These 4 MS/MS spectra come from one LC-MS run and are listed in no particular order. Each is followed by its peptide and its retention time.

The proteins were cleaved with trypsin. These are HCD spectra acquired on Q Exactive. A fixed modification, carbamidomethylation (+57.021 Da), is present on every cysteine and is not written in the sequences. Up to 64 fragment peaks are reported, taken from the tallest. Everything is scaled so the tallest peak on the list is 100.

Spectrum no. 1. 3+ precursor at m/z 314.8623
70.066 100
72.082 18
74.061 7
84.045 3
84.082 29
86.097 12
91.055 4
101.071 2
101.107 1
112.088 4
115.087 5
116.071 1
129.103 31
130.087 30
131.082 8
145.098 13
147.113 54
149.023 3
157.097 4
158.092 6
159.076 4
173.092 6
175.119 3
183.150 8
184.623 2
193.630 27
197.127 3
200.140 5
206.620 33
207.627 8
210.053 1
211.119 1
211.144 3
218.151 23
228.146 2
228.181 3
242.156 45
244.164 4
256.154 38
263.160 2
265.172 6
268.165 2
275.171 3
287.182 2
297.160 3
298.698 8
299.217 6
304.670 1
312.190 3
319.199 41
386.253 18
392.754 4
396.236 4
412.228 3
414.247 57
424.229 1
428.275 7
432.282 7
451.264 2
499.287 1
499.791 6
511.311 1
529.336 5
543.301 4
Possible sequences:
1. SARVPITAK [99%]
Marked peaks: 70.066 immonium P, 414.247 b4+, 147.113 y1+, 319.199 y3+, 256.154 b5++, 129.103 y1-H2O+, 130.087 y1-NH3+, 84.082 immonium K-NH3, 218.151 y2+, 386.253 a4+, 72.082 immonium V, 145.098 TA-CO internal, 86.097 immonium L/I, 183.150 PI-CO internal, 131.082 a2+, 207.627 b4++, 432.282 y4+, 428.275 y8++, 74.061 y1++, 265.172 y5++, 173.092 TA internal, 158.092 b3++, 529.336 y5+, 200.140 y2-H2O+, 112.088 immonium R-NH3, 396.236 b4-H2O+, 392.754 y7++, 159.076 b2+, 312.190 PIT internal, 211.144 PI internal, 197.127 VP internal, 287.182 a3+, 228.146 AR internal, 101.107 immonium K
Eluted at 6.7 min

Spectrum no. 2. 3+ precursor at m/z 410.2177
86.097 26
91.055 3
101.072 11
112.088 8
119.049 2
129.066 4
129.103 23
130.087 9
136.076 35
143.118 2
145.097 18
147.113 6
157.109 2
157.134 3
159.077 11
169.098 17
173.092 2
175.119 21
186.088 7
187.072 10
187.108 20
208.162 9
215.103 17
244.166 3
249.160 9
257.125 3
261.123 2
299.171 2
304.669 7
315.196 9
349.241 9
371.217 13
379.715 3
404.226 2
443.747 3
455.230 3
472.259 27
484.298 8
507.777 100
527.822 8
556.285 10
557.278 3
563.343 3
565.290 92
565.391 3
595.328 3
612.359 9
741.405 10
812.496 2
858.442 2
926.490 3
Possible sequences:
1. VDAGQEQLGRR [99%]
Marked peaks: 507.777 y9++, 565.290 y10++, 472.259 y8++, 86.097 immonium L/I, 175.119 y1+, 187.108 a2+, 215.103 b2+, 371.217 y3-NH3+, 101.072 immonium Q, 159.077 DA-CO internal, 556.285 y10-H2O++, 187.072 DA internal, 741.405 y6-NH3+, 612.359 y5-NH3+, 315.196 y5++, 484.298 y4-NH3+, 112.088 immonium R-NH3, 186.088 GQ internal, 129.066 AG internal, 926.490 y8-NH3+, 257.125 AGQ internal, 379.715 y6++, 443.747 y7++, 157.109 y1-H2O+, 299.171 QLG internal
Eluted at 7.3 min

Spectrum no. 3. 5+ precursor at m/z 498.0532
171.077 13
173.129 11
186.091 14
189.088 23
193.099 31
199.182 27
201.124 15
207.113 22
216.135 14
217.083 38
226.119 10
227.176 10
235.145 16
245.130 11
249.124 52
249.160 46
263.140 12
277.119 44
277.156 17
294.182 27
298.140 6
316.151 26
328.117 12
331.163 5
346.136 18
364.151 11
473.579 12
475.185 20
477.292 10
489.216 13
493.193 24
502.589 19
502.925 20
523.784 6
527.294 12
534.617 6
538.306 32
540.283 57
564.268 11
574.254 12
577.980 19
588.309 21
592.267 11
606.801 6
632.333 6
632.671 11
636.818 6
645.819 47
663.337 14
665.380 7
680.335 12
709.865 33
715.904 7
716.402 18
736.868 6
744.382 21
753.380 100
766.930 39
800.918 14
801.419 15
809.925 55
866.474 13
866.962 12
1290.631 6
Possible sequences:
1. FESEVYILSKDEGGRHTPFFK [99%]
Marked peaks: 753.380 y13++, 540.283 y14+++, 809.925 y14++, 249.124 a2+, 645.819 y11++, 277.119 b2+, 217.083 ES internal, 709.865 y12++, 538.306 y4+, 294.182 y2+, 199.182 IL-CO internal, 316.151 SEV internal, 493.193 b4+, 189.088 ES-CO internal, 744.382 y13-H2O++, 588.309 y10++, 502.925 y13+++ iso1, 475.185 b4-H2O+, 577.980 y15+++, 502.589 y13+++, 346.136 b3-H2O+, 277.156 y2-NH3+, 235.145 VY-CO internal, 201.124 LS internal, 801.419 y14-NH3++, 216.135 SK internal, 800.918 y14-H2O++, 866.474 y15++, 473.579 y12+++, 263.140 VY internal, 574.254 b5-H2O+, 245.130 PF internal, 564.268 a5+, 364.151 b3+, 592.267 b5+, 632.671 y16+++ iso1, 173.129 LS-CO internal, 227.176 IL internal, 523.784 y9++, 636.818 y11-H2O++, 632.333 y16+++, 298.140 SEV-H2O internal, 1290.631 y11+, 331.163 SKD internal
Eluted at 30.3 min

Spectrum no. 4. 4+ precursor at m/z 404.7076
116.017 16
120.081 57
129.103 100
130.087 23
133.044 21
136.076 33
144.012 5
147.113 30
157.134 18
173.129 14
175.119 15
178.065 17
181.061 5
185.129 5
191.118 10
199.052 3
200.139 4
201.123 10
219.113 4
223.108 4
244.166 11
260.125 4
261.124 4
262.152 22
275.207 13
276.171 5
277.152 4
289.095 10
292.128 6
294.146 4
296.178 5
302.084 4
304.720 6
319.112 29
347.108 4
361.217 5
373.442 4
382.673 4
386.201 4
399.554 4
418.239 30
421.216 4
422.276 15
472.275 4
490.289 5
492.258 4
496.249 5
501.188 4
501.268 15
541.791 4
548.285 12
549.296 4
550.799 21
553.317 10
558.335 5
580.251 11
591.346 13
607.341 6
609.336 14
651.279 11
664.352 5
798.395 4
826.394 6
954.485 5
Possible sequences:
1. CQNIVRYEMFKK [99%]
Marked peaks: 129.103 y1-H2O+, 120.081 immonium F, 136.076 immonium Y, 147.113 y1+, 130.087 y1-NH3+, 550.799 y8++, 133.044 a1+, 501.268 y7++, 422.276 y3+, 275.207 y2+, 548.285 VRYE internal, 580.251 RYEM internal, 289.095 b2+, 553.317 y4+, 607.341 y9++, 492.258 y7-H2O++, 541.791 y8-H2O++, 386.201 b6++
Eluted at 18.5 min